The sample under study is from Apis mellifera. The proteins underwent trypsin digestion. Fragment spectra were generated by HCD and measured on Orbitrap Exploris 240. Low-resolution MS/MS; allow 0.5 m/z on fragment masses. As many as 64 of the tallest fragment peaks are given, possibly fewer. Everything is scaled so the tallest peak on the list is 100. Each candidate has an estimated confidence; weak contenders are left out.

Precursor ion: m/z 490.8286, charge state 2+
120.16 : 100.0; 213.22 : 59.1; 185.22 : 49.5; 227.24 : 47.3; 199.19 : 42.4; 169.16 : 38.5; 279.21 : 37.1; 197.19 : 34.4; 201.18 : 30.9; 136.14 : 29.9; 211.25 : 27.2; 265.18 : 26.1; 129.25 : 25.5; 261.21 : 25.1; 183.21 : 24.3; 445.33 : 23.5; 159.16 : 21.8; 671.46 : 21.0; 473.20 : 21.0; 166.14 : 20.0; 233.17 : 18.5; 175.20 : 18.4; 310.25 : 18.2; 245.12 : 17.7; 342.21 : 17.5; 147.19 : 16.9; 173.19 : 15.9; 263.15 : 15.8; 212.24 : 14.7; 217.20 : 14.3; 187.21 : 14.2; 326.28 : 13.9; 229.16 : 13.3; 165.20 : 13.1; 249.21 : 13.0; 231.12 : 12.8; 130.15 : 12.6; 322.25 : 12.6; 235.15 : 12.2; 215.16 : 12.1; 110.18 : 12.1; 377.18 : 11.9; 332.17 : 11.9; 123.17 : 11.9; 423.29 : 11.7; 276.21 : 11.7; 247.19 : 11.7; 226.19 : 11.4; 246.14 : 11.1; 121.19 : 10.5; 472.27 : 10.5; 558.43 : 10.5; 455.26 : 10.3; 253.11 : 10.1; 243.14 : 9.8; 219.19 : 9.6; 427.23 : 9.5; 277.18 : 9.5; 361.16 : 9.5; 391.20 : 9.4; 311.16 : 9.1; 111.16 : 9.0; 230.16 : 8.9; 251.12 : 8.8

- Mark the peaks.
  147.19 (y(1)); 261.21 (y(2)); 332.17 (y(3)); 445.33 (y(4)); 558.43 (y(5)); 671.46 (y(6)); 211.25 (b(2)); 310.25 (b(3)); 423.29 (b(4)); 243.14 (y(2)-H2O); 183.21 (a(2))

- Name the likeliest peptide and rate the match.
  IPVLIIANK, confident

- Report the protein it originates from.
  Mitochondrial Rho GTPase (LOC725244, A0A7M7MQM0), residues 528 to 536.